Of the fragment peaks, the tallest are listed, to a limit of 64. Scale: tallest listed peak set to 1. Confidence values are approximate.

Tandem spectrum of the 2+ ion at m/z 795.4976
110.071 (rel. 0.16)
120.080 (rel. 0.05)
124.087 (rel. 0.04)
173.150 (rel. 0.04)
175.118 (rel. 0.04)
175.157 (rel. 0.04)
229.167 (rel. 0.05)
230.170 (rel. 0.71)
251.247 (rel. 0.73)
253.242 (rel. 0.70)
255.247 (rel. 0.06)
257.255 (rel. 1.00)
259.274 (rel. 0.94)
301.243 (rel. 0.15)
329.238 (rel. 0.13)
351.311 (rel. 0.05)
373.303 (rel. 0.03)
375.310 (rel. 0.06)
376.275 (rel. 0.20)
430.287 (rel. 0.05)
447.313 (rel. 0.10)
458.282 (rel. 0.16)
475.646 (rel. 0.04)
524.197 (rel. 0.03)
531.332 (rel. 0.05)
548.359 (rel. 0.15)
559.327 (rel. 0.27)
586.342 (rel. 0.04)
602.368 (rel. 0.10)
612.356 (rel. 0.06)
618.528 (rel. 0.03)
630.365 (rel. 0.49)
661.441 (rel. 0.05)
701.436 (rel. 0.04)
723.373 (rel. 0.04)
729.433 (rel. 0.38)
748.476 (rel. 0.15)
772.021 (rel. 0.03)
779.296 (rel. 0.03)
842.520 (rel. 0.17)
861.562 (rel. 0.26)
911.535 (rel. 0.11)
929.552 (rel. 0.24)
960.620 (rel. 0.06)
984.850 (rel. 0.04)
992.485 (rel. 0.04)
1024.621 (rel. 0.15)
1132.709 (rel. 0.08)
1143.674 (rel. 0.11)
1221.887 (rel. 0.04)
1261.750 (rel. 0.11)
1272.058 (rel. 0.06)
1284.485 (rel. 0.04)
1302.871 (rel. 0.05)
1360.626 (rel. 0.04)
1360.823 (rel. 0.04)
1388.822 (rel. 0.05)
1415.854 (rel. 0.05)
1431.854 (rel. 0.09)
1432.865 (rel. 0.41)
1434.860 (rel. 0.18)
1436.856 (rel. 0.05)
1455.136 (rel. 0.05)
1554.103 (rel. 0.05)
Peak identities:
m/z 376.28: y1 +K(tmt)
m/z 447.31: y2 +A
m/z 548.36: y3 +T
m/z 661.44: y4 +I
m/z 748.48: y5 +S
m/z 861.56: y6 +L
m/z 960.62: y7 +V
m/z 1132.71: y9 +TA
m/z 1261.75: y10 +E
m/z 329.24: b1 +(tmt)-V
m/z 458.28: b2 +E
m/z 559.33: b3 +T
m/z 630.37: b4 +A
m/z 729.43: b5 +V
m/z 842.52: b6 +L
m/z 929.55: b7 +S
m/z 1143.67: b9 +IT
m/z 612.36: b4-H2O
m/z 911.54: b7-H2O
m/z 1024.62: b8-H2O
m/z 301.24: a1
m/z 430.29: a2
m/z 531.33: a3
m/z 602.37: a4
m/z 701.44: a5
m/z 230.17: whole tag
Interpretation: (tmt)-VETAVLSITAK(tmt) (high, 99%)
PTMs: a TMT 6/10/11-plex tag on the N-terminus and a TMT 6/10/11-plex tag on K11
Formula: C66[13C]8H130N14[15N]2O21
Error: +0.1 ppm
Cleavages seen: 10 of 10
Protein's organism: Mytilus galloprovincialis
Precursor neutral mass: 1588.981 Da
Order taken from the database: none

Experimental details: Sample origin: Mytilus galloprovincialis. Sample conditions: run type: fraction series; material: gills; mixed conditions: control, solvent control (acetone) and TDCPP 10 µg/L at 7 and 28 days; extract: high pH reversed-phase peptide fraction; fraction: fraction 6. Digestion protease: trypsin. Run on LTQ Orbitrap Elite.